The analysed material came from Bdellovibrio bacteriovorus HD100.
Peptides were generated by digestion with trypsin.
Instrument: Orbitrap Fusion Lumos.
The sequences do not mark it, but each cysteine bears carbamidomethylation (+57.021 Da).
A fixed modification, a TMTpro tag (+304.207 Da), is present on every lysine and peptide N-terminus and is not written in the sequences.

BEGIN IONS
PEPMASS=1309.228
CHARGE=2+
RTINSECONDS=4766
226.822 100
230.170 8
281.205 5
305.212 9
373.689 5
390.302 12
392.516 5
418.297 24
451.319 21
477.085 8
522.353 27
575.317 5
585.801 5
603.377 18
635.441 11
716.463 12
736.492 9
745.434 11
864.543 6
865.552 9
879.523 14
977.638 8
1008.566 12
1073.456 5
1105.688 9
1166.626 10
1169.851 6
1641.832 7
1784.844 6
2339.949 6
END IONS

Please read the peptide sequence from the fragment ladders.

Precursor: m/z 1309.228; charge: 2+; neutral mass: 2616.441 Da.

Series: y; read from: C-terminus; start: water plus a proton (19.018):
y1 451.319: +432.301 = K(+304.21)
y2 522.353: +71.034 = A
y3 635.441: +113.088 = L/I
y4 736.492: +101.051 = T
y5 864.543: +128.051 = Q
y6 977.638: +113.095 = L/I
y7 1105.688: +128.050 = Q
Between the last y ion and the whole peptide (MH+): 1511.76 = an unread stretch

b ladder from the N-terminus, baseline proton = 1.007:
b1 418.297: +417.290 = L/I with the terminal +304.21
b3 603.377: +185.080 = possibly A + N, or G + Q (order not shown)
b4 716.463: +113.086 = L/I
b5 879.523: +163.060 = Y
b6 1008.566: +129.043 = E
b8 1166.626: +158.060 = possibly A + S, or G + T (order not shown)

b 1166.626 plus y 1105.688 differs from the neutral mass plus two protons by 346.14 = an unread stretch

What the steps support is L(185.080 Da)LYE(158.060 Da)(346.14 Da)QLQTLAK; they leave the rest open. I and L are not distinguished.

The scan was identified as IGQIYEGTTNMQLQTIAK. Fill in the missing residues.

GQ weighs 185.080, for the gap of 185.080.
GT weighs 158.069, for the gap of 158.060.
TNM weighs 346.131, for the gap of 346.14.
The whole peptide comes to 2616.444 Da, against 2616.441 measured.

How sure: very strong
Fragment ions: 305.212: cleaved tag | 390.302: a1 | 418.297: b1 | 451.319: y1 | 522.353: y2 | 603.377: b3 | 635.441: y3 | 716.463: b4 | 736.492: y4 | 864.543: y5 | 879.523: b5 | 977.638: y6 | 1008.566: b6 | 1105.688: y7 | 1166.626: b8